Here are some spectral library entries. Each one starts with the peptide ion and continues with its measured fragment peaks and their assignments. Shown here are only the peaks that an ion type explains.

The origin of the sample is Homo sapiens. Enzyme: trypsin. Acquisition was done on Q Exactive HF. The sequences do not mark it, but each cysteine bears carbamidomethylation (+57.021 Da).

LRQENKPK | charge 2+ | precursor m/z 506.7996
129.102 69 y1-H2O
130.086 6 y1-NH3
147.113 26 y1
226.154 36 y2-H2O
244.166 85 y2
253.166 9 b2-NH3
433.745 9 b7(2+)
497.791 13 p-H2O(2+)
498.291 17 p-NH3(2+)
527.289 11 b4
641.333 11 b5
769.430 100 b6
Confidence in the match: 98%